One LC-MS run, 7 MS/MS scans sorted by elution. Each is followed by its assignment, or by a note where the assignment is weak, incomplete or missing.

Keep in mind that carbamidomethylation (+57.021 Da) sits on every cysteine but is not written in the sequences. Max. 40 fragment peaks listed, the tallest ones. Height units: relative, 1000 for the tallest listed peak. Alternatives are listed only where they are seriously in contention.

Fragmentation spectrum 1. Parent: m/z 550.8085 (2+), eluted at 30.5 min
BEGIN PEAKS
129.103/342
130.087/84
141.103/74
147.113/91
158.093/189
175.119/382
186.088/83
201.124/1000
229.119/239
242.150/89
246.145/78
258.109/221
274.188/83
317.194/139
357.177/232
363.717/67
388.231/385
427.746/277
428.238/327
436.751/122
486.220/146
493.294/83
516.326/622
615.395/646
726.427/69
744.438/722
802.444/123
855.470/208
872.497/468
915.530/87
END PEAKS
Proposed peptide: DLQEVKAAAR - 99%
PTMs: none | Chemical formula: C46H81N15O16 | Intensity explained: 84%
What each peak is:
BEGIN PEAKS
129.103/342 = ?
130.087/84 = ?
141.103/74 = ?
147.113/91 = ?
158.093/189 = y1-NH3
175.119/382 = y1
186.088/83 = ?
201.124/1000 = a2
229.119/239 = b2
242.150/89 = internal-LQ
246.145/78 = ?
258.109/221 = internal-QE
274.188/83 = ?
317.194/139 = y3
357.177/232 = b3
363.717/67 = y7-H2O++
388.231/385 = y4
427.746/277 = y8-H2O++
428.238/327 = b8++
436.751/122 = y8++
486.220/146 = b4
493.294/83 = y9++
516.326/622 = y5
615.395/646 = y6
726.427/69 = y7-H2O
744.438/722 = y7
802.444/123 = ?
855.470/208 = ?
872.497/468 = y8
915.530/87 = ?
END PEAKS

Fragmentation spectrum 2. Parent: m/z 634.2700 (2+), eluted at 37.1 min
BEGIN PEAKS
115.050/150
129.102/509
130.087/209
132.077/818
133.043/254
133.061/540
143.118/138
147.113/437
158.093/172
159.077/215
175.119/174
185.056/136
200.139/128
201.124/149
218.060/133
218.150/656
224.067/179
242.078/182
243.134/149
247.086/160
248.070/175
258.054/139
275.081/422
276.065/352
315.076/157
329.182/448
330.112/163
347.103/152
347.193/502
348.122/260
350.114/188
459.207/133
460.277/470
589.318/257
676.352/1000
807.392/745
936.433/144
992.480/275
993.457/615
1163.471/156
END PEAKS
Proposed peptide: NCGEMSEIEAK - 70% / NCGQ(deam)MSEIEAK - 20%
Different peptides fit this precursor.
What each peak is (first sequence):
BEGIN PEAKS
115.050/150 = ?
129.102/509 = y1-H2O
130.087/209 = y1-NH3
132.077/818 = ?
133.043/254 = Imm-C(cam)
133.061/540 = ?
143.118/138 = ?
147.113/437 = y1
158.093/172 = ?
159.077/215 = ?
175.119/174 = ?
185.056/136 = ?
200.139/128 = y2-H2O
201.124/149 = y2-NH3
218.060/133 = internal-CG
218.150/656 = y2
224.067/179 = ?
242.078/182 = ?
243.134/149 = internal-EI
247.086/160 = a2
248.070/175 = ?
258.054/139 = b2-NH3
275.081/422 = b2
276.065/352 = ?
315.076/157 = b3-NH3
329.182/448 = y3-H2O
330.112/163 = internal-EMS-H2O
347.103/152 = internal-CGE
347.193/502 = y3
348.122/260 = internal-EMS
350.114/188 = ?
459.207/133 = internal-SEIE
460.277/470 = y4
589.318/257 = y5
676.352/1000 = y6
807.392/745 = y7
936.433/144 = y8
992.480/275 = ?
993.457/615 = y9
1163.471/156 = ?
END PEAKS

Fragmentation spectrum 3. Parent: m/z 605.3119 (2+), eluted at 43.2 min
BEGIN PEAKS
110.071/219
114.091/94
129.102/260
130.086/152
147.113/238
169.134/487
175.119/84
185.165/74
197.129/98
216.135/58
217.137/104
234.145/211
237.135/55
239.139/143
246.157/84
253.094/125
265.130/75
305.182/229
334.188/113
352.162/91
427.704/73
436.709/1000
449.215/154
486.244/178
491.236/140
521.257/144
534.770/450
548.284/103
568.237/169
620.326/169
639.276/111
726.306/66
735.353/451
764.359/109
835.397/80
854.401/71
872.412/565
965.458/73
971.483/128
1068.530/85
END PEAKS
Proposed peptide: (ac)-VPVHDVTDASK - 99%
PTMs: acetylation on the N-terminus | Chemical formula: C52H84N14O19 | Intensity explained: 84%
What each peak is:
BEGIN PEAKS
110.071/219 = Imm-H
114.091/94 = a1
129.102/260 = y1-H2O
130.086/152 = y1-NH3
147.113/238 = y1
169.134/487 = internal-PV-CO
175.119/84 = ?
185.165/74 = ?
197.129/98 = internal-PV
216.135/58 = y2-H2O
217.137/104 = ?
234.145/211 = y2
237.135/55 = internal-VH
239.139/143 = b2
246.157/84 = ?
253.094/125 = internal-HD
265.130/75 = ?
305.182/229 = y3
334.188/113 = internal-PVH
352.162/91 = internal-VHD
427.704/73 = y8-H2O++
436.709/1000 = y8++
449.215/154 = internal-PVHD
486.244/178 = y9++
491.236/140 = ?
521.257/144 = y5
534.770/450 = y10++
548.284/103 = internal-PVHDV
568.237/169 = ?
620.326/169 = y6
639.276/111 = ?
726.306/66 = ?
735.353/451 = y7
764.359/109 = ?
835.397/80 = ?
854.401/71 = y8-H2O
872.412/565 = y8
965.458/73 = ?
971.483/128 = y9
1068.530/85 = y10
END PEAKS

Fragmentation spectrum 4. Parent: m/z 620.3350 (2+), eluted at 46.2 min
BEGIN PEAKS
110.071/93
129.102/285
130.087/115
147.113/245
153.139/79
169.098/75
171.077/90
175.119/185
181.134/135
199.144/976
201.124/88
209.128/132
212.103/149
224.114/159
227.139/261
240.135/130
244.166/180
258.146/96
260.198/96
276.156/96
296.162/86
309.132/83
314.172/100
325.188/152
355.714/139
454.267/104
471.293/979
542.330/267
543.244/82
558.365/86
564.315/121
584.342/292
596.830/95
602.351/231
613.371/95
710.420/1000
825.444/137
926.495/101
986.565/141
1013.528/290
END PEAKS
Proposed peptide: (ac)-ALSTDPAAPNLK - 99%
PTMs: acetylation on the N-terminus | Chemical formula: C54H90N14O19 | Intensity explained: 74%
What each peak is:
BEGIN PEAKS
110.071/93 = ?
129.102/285 = y1-H2O
130.087/115 = y1-NH3
147.113/245 = y1
153.139/79 = ?
169.098/75 = internal-PA
171.077/90 = ?
175.119/185 = ?
181.134/135 = ?
199.144/976 = a2
201.124/88 = internal-LS
209.128/132 = b2-H2O
212.103/149 = internal-PN
224.114/159 = ?
227.139/261 = b2
240.135/130 = internal-PAA
244.166/180 = ?
258.146/96 = ?
260.198/96 = y2
276.156/96 = ?
296.162/86 = b3-H2O
309.132/83 = ?
314.172/100 = b3
325.188/152 = internal-PNL
355.714/139 = y7++
454.267/104 = y4-NH3
471.293/979 = y4
542.330/267 = y5
543.244/82 = ?
558.365/86 = ?
564.315/121 = internal-PAAPNL
584.342/292 = ?
596.830/95 = ?
602.351/231 = ?
613.371/95 = y6
710.420/1000 = y7
825.444/137 = y8
926.495/101 = y9
986.565/141 = ?
1013.528/290 = y10
END PEAKS

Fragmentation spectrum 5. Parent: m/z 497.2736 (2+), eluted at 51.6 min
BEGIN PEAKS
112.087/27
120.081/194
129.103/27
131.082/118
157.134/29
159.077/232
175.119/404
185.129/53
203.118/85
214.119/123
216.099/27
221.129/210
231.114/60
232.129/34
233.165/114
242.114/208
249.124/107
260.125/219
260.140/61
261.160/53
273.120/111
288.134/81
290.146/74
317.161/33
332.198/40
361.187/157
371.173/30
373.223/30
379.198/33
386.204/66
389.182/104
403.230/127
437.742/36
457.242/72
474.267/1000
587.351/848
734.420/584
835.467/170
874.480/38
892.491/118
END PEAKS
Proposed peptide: TGTFIAIDR - 95%
PTMs: none | Chemical formula: C44H72N12O14 | Intensity explained: 89%
What each peak is:
BEGIN PEAKS
112.087/27 = Imm-R-NH3
120.081/194 = Imm-F
129.103/27 = ?
131.082/118 = a2
157.134/29 = internal-IA-CO
159.077/232 = b2
175.119/404 = y1
185.129/53 = internal-IA
203.118/85 = ?
214.119/123 = ?
216.099/27 = ?
221.129/210 = internal-TF-CO
231.114/60 = internal-TF-H2O
232.129/34 = a3
233.165/114 = internal-FI-CO
242.114/208 = b3-H2O
249.124/107 = internal-TF
260.125/219 = b3
260.140/61 = ?
261.160/53 = internal-FI
273.120/111 = y2-NH3
288.134/81 = ?
290.146/74 = y2
317.161/33 = ?
332.198/40 = internal-FIA
361.187/157 = ?
371.173/30 = ?
373.223/30 = ?
379.198/33 = ?
386.204/66 = y3-NH3
389.182/104 = b4-H2O
403.230/127 = y3
437.742/36 = y8-H2O++
457.242/72 = y4-NH3
474.267/1000 = y4
587.351/848 = y5
734.420/584 = y6
835.467/170 = y7
874.480/38 = y8-H2O
892.491/118 = y8
END PEAKS

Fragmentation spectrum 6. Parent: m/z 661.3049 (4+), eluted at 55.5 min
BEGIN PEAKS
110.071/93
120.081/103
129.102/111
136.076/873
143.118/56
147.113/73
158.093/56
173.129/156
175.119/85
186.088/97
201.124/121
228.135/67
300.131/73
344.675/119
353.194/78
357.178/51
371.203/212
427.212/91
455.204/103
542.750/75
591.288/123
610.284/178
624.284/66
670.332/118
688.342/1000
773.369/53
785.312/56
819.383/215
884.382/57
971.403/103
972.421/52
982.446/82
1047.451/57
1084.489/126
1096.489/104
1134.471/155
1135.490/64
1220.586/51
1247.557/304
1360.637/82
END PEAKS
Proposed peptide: LSVQTHSTDDYINANYMPGYHSK via the M+1 peak - 60% / LSVQTHSTDDYIN(deam)ANYMPGYHSK - 25% / another sequence or form - 15%
Deamidation and a 13C precursor both add about 1 Da.
What each peak is (first sequence):
BEGIN PEAKS
110.071/93 = Imm-H
120.081/103 = ?
129.102/111 = y1-H2O
136.076/873 = Imm-Y
143.118/56 = ?
147.113/73 = y1
158.093/56 = internal-NA-CO
173.129/156 = a2
175.119/85 = ?
186.088/97 = internal-NA
201.124/121 = b2
228.135/67 = internal-VQ
300.131/73 = internal-NAN
344.675/119 = y6++
353.194/78 = y3-H2O
357.178/51 = ?
371.203/212 = y3
427.212/91 = ?
455.204/103 = internal-PGYH
542.750/75 = b10++
591.288/123 = y5
610.284/178 = ?
624.284/66 = b11++
670.332/118 = y6-H2O
688.342/1000 = y6
773.369/53 = b14++
785.312/56 = ?
819.383/215 = y7
884.382/57 = ?
971.403/103 = ?
972.421/52 = ?
982.446/82 = y8
1047.451/57 = ?
1084.489/126 = b10
1096.489/104 = y9
1134.471/155 = ?
1135.490/64 = ?
1220.586/51 = ?
1247.557/304 = b11
1360.637/82 = b12
END PEAKS

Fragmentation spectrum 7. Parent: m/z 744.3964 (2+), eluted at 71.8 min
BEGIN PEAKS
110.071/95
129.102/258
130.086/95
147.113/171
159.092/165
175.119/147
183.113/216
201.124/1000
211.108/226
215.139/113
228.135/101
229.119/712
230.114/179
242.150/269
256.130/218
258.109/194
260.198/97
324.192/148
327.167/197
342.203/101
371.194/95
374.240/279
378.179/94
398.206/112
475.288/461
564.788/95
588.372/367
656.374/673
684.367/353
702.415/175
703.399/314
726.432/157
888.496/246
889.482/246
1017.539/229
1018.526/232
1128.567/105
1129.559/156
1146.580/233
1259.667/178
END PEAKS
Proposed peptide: EVIQEWN(deam)LTNIK - 85% / EVIQ(deam)EWNLTNIK - 10%
Same sequence; the site is what is uncertain.
PTMs: deamidation on N7 | Chemical formula: C67H106N16O22 | Intensity explained: 69%
What each peak is (first sequence):
BEGIN PEAKS
110.071/95 = ?
129.102/258 = y1-H2O
130.086/95 = y1-NH3
147.113/171 = y1
159.092/165 = Imm-W
175.119/147 = ?
183.113/216 = ?
201.124/1000 = a2
211.108/226 = b2-H2O
215.139/113 = internal-LT
228.135/101 = internal-NI
229.119/712 = b2
230.114/179 = internal-QE-CO
242.150/269 = internal-IQ
256.130/218 = ?
258.109/194 = internal-QE
260.198/97 = y2
324.192/148 = b3-H2O
327.167/197 = ?
342.203/101 = b3
371.194/95 = internal-IQE
374.240/279 = y3
378.179/94 = ?
398.206/112 = ?
475.288/461 = y4
564.788/95 = y9-H2O++
588.372/367 = y5
656.374/673 = ?
684.367/353 = ?
702.415/175 = ?
703.399/314 = y6
726.432/157 = ?
888.496/246 = ?
889.482/246 = y7
1017.539/229 = ?
1018.526/232 = y8
1128.567/105 = y9-H2O
1129.559/156 = y9-NH3
1146.580/233 = y9
1259.667/178 = y10
END PEAKS

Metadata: The analysed material came from Homo sapiens. Recorded for this sample: clinical group: histologically normal; time: adult; material: platelets; extract: SDS-PAGE gel protein fractionation; method: gel fractionation, LTQ Orbitrap Elite; fraction: 01. The proteins had been digested by trypsin. The method of fragmentation was HCD.